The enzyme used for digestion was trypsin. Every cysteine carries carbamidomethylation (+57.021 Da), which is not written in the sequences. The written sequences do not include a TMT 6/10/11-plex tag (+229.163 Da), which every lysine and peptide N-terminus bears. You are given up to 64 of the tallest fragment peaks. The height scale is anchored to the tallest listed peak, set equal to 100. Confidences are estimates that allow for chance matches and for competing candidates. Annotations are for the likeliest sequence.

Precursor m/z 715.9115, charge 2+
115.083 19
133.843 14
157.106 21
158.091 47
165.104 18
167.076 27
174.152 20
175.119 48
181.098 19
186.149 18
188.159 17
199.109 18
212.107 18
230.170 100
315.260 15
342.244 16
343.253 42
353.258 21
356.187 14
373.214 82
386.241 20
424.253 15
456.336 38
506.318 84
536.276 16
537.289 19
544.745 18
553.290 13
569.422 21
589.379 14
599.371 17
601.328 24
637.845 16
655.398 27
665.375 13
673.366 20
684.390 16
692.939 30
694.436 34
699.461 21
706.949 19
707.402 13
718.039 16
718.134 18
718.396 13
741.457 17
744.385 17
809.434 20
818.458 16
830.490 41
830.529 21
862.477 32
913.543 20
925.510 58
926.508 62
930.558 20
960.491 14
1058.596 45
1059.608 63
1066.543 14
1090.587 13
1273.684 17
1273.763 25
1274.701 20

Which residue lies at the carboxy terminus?
Residue: arginine (R).

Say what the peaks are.
y1+ at 175.119, y3+ at 373.214, y5+ at 601.328, y8+ at 925.510, b1+ at 343.253, b2+ at 506.318, b5+ at 830.490, b7+ at 1058.596, y1-NH3+ at 158.091, y3-NH3+ at 356.187, y9-NH3++ at 536.276, a1+ at 315.260, parent-NH3++ at 707.402, int(PNLV) at 424.253, intact tag at 230.170, y8+ M+1 at 926.508

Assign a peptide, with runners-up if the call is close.
LYPNLVEPTR
Confidence: very strong

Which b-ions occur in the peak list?
b1, b2, b5 and b7.

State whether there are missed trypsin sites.
None were missed.